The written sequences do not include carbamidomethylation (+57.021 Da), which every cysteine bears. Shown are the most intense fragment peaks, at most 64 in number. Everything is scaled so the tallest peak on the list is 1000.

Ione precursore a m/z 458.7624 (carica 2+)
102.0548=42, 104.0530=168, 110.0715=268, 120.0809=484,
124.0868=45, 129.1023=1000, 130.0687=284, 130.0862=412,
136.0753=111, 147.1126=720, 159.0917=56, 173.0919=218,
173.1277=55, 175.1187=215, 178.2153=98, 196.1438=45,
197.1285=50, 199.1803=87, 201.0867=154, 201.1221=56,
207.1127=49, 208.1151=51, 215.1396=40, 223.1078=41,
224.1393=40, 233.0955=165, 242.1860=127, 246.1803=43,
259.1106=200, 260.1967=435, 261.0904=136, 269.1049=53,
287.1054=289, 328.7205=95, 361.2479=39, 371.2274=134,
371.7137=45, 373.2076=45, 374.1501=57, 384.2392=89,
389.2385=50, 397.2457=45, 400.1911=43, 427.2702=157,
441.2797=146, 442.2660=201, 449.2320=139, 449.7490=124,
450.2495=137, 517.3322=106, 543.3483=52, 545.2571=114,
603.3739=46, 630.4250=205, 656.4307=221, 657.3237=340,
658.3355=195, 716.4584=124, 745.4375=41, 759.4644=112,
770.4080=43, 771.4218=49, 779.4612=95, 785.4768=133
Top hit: [+26.0157]-MELKELK
Probability correct: 55%
Precursor neutral mass: 915.510 Da
Identified fragments:
129.10: y(1)-H2O
147.11: y(1)
260.20: y(2)
130.09: y(1)-NH3
657.32: b(5)
287.11: b(2)
130.07: a(1)
630.43: y(5)
259.11: a(2)
104.05: imm M
450.25: p-NH3++
371.23: y(3)-H2O
242.19: y(2)-H2O
449.75: p-H2O++
759.46: y(6)
517.33: y(4)
389.24: y(3)
371.71: y(6)-NH3++
770.41: b(6)
400.19: b(3)
102.05: imm E

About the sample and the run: Sample conditions: run type: standard; material: synthetic tryptic peptide pool. The fragmentation method was HCD, and the measurements were made on Orbitrap Fusion ETD. These are synthetic peptides, not a digest.